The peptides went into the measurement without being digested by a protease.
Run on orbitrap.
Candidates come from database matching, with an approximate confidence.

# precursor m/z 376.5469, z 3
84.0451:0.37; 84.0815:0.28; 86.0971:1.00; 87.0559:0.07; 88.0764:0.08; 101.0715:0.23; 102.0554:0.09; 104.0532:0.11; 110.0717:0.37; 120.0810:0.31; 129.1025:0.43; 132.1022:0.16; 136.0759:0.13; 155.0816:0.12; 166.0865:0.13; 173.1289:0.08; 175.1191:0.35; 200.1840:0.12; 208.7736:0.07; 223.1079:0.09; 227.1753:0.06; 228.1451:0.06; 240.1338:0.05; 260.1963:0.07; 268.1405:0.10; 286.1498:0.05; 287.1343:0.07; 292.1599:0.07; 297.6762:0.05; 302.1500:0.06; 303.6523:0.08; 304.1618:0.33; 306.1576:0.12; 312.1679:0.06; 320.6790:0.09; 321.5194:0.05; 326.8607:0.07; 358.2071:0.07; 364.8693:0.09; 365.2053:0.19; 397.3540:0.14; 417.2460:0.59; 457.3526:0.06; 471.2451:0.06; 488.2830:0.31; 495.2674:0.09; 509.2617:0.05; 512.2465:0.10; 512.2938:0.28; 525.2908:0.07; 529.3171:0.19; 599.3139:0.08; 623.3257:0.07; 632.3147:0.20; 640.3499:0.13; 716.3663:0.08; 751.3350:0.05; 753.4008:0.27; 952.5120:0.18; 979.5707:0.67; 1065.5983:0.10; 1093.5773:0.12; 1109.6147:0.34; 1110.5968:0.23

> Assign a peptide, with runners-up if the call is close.
1) QRLNQAIER, 99%

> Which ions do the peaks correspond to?
175.1191 = y1 | 304.1618 = y2 | 417.2460 = y3 | 488.2830 = y4 | 512.2938 = b4 | 640.3499 = b5 | 320.6790 = b5^2+ | 286.1498 = y2-18 | 287.1343 = y2-17 | 599.3139 = y5-17 | 268.1405 = b2-17 | 495.2674 = b4-17 | 623.3257 = b5-17 | 312.1679 = b5-17^2+ | 101.0715 = a1 | 84.0451 = immonium E-18 | 86.0971 = immonium L/I | 87.0559 = immonium N | 102.0554 = immonium E

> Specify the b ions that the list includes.
b4 and b5.

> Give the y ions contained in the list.
y1, y2, y3 and y4.

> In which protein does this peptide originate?
Nuclear distribution protein nudE homolog 1 (NDE1, Q9NXR1), residues 140 to 148 (not unique: other genes encoding it, 1).